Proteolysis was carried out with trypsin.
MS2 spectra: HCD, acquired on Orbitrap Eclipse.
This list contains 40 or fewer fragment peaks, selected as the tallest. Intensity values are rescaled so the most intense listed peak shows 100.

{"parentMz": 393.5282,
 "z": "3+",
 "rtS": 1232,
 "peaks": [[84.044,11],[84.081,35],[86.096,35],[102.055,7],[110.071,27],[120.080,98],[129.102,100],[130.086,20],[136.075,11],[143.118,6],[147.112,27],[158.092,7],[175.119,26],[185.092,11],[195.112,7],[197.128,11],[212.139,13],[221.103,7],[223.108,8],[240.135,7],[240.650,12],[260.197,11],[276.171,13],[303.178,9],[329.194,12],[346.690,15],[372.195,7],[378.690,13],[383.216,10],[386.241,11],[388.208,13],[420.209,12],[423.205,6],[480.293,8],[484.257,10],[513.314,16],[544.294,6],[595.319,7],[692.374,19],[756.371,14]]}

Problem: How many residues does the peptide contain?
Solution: 9 residues in total.

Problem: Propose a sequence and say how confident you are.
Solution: FKM[Oxidation]PDM[Oxidation]HIK
Estimated probability: 0.99

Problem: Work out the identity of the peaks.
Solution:
mz,ion
84.081,immonium K-NH3
86.096,immonium L/I
110.071,immonium H
120.080,immonium F
129.102,y_1-H2O
130.086,y_1-NH3
147.112,y_1
260.197,y_2
276.171,b_2
346.690,y_6-CH4SO^2
372.195,prec-CH4SO^3
378.690,y_6^2
423.205,b_3
480.293,y_4-CH4SO
544.294,y_4
595.319,y_5-CH4SO
692.374,y_6-CH4SO
756.371,y_6

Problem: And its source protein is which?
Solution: AHNAK nucleoprotein (Ahnak, E9Q616), residues 4225 to 4233.